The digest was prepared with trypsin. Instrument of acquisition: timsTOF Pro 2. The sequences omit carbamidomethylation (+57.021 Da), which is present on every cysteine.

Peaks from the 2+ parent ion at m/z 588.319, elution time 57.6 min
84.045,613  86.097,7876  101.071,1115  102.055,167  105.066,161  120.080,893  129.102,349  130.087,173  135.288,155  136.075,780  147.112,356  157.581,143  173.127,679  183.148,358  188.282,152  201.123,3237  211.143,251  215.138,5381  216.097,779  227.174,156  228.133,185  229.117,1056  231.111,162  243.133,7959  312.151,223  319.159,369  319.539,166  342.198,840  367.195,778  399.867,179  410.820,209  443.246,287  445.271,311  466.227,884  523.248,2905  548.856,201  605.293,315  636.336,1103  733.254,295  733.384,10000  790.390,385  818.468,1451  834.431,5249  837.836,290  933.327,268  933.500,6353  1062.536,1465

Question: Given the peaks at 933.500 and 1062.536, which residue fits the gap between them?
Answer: Subtraction gives 129.036, which matches the residue mass of glutamate (E) (129.043).

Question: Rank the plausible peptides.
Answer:
1) IEVTPLGFGDK: 0.99

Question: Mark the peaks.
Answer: 147.11 y1 +K, 319.16 y3 +GD, 466.23 y4 +F, 523.25 y5 +G, 636.34 y6 +L, 733.38 y7 +P, 367.20 y7 2+, 834.43 y8 +T, 933.50 y9 +V, 1062.54 y10 +E, 243.13 b2 +IE, 342.20 b3 +V, 443.25 b4 +T, 129.10 y1-H2O, 130.09 y1-NH3, 215.14 a2, 173.13 internal VT-CO, 183.15 internal PL-CO, 201.12 internal VT, 211.14 internal PL, 229.12 internal EV, 84.05 immonium E-H2O, 86.10 immonium L/I, 102.06 immonium E, 120.08 immonium F

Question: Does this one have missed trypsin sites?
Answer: Missed sites: 0.